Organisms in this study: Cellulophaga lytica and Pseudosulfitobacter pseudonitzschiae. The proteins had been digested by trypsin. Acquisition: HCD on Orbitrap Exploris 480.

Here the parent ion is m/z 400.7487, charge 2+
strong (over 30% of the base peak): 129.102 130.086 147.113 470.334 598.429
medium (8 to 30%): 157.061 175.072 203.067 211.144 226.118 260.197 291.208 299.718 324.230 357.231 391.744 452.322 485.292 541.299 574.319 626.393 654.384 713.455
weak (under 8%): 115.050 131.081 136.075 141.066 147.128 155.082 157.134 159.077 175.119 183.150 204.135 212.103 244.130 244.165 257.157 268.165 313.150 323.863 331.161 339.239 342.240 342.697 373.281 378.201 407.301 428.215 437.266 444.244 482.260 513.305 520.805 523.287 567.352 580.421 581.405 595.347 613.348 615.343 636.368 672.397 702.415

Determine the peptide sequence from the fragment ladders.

Given a precursor m/z of 400.7487 and a charge of 2+, the neutral mass equals 799.483 Da.

Reading from the C-terminal end, the y series starts at water plus a proton (19.018):
y1 147.113: +128.095 = K
y2 260.197: +113.084 = L/I
y3 373.281: +113.084 = L/I
y4 470.334: +97.053 = P
y5 598.429: +128.095 = K
y6 713.455: +115.026 = D
Last y -> MH+ (whole peptide): 87.04 = S

b ions in order from the N-terminus, measured from a proton (1.007):
b2 203.067: +202.060 = a gap, perhaps A + M, or C + V, or D + S
b3 331.161: +128.094 = K
b4 428.215: +97.054 = P
b5 541.299: +113.084 = L/I
b6 654.384: +113.085 = L/I
Whole peptide (MH+, less water) minus the last b ion: 128.10 = K

SDKPLLK matches; calculated mass 799.480 Da. The ladders do not distinguish L from I.

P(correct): 0.99
Peak labels:
y1-H2O 129.102
y1-NH3 130.086
y1 147.113
a2 175.072
internal PL-CO 183.150
b2 203.067
internal PL 211.144
internal DK 244.130
y2 260.197
y5-NH3 2+ 291.208
y5 2+ 299.718
b3-H2O 313.150
internal PLL 324.230
b3 331.161
internal KPL 339.239
y6 2+ 357.231
y3 373.281
precursor-H2O 2+ 391.744
b4 428.215
y4-H2O 452.322
y4 470.334
a5 513.305
b5-H2O 523.287
b5 541.299
y5-NH3 581.405
y5 598.429
b6-H2O 636.368
b6 654.384
y6 713.455